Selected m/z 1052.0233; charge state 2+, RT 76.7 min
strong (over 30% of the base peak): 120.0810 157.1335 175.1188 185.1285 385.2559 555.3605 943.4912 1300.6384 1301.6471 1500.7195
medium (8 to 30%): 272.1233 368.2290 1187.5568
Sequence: LAVGDFAELEDSWDGIPIR
Reliability: high
Mods: none | Molecular formula: C95H143N23O31 | Theoretical neutral mass: 2102.0320 Da | Matched intensity: 100% | Bonds covered: 8 of 18 | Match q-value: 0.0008 | Order not shown by the fragments: L1-A2, V3-F6, A7-E8, E10-D11, S12-D14, G15-I16, P17-I18
Peak annotations: 120.08: immonium F | 157.13: a(2) | 175.12: y(1) | 185.13: b(2) | 272.12: int VGD | 368.23: y(3)-NH3 | 385.26: y(3) | 555.36: y(5) | 943.49: y(8) | 1187.56: y(10) | 1300.64: y(11) | 1301.65: y(11) M+1 | 1500.72: y(13)

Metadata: Sample from Synechococcus elongatus PCC 7942 = FACHB-805. Recorded for this sample: strain: PCC 7942; material: isolated thylakoid membranes; genotype: wild type; medium: BG11; treatment: growth light (40 µmol photons m-2 s-1); time: 14 days. Enzymatic digestion was performed using trypsin. The peptides were measured on Q Exactive.